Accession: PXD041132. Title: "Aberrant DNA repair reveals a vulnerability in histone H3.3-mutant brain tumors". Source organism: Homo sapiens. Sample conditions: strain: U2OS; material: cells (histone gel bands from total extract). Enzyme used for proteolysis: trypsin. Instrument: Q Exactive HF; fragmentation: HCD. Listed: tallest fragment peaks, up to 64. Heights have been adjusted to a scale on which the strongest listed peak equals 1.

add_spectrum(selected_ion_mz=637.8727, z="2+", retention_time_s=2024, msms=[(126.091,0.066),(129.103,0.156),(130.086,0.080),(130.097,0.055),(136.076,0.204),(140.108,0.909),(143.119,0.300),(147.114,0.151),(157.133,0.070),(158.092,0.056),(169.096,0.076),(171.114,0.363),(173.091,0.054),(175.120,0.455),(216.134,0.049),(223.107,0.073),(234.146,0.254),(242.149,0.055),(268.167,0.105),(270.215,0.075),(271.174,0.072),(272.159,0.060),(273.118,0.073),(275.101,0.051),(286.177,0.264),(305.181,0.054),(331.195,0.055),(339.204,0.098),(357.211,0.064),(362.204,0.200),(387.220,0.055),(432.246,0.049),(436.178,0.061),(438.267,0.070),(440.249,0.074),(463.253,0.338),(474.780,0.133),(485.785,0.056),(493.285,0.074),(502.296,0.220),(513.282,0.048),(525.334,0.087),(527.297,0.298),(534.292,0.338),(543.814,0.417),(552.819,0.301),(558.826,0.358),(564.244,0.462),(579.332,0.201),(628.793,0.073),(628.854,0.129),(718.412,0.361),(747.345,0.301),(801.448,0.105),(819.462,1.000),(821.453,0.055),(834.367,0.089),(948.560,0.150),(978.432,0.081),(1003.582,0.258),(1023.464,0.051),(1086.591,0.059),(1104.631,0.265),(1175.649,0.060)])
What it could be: {"VATK(prop)TK(prop)ATGASK": "highly likely, 90%"}
Formula: C55H99N15O19
Mass error: +5.2 ppm
Matched intensity: 53%
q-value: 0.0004
Protein match: Histone H1.1 (H1-1, Q02539)
Taxon: Homo sapiens
Residues whose order the peaks leave open: V1-A2
Fragment annotation:
ion	m/z
y1-H2O	129.103
y1-NH3	130.086
a2	143.119
y1	147.114
b2	171.114
internal AT	173.091
y2-H2O	216.134
y2	234.146
internal TK(prop)-H2O	268.167
b3	272.159
internal TK(prop)	286.177
y3	305.181
y4	362.204
y5	463.253
b9 2+	485.785
y9-H2O 2+	493.285
y9 2+	502.296
y6	534.292
y10-H2O 2+	543.814
y10 2+	552.819
y11-H2O 2+	579.332
y7	718.412
y8-H2O	801.448
y8	819.462
y9	1003.582
y10	1104.631